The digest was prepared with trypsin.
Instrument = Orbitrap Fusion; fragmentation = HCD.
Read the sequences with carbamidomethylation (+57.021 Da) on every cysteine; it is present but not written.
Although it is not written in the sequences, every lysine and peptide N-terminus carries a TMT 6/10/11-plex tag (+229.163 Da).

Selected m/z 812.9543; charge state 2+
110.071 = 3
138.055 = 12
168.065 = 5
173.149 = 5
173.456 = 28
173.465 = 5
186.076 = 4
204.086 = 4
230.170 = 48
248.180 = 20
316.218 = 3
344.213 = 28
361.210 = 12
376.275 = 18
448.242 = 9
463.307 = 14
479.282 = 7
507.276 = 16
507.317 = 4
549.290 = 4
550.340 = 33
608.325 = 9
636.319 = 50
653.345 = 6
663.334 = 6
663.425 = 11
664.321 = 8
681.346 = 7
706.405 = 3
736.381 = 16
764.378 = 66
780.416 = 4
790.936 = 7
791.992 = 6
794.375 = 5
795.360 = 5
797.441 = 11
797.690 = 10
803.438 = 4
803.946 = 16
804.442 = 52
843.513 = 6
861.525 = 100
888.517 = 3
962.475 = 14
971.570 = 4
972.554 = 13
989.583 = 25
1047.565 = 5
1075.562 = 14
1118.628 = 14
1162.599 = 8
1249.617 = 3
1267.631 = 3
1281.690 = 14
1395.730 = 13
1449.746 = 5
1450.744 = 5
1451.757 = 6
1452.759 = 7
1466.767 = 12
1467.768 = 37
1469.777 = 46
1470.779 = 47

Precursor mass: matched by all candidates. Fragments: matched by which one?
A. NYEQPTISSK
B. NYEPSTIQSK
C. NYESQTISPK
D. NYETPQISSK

A
The b and y ion matches total 16 for A, 10 for B, 8 for C and 14 for D.

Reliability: very strong, 99%
Peak assignments:
230.170,tag ion
316.218,a1+
344.213,b1+
376.275,y1+
463.307,y2+
479.282,a2+
507.276,b2+
550.340,y3+
608.325,a3+
636.319,b3+
663.425,y4+
736.381,a4+
764.378,b4+
803.946,precursor-H2O++
804.442,precursor-NH3++
843.513,y6-H2O+
861.525,y6+
962.475,b6+
971.570,y7-H2O+
972.554,y7-NH3+
989.583,y7+
1047.565,a7+
1075.562,b7+
1118.628,y8+
1162.599,b8+
1249.617,b9+
1281.690,y9+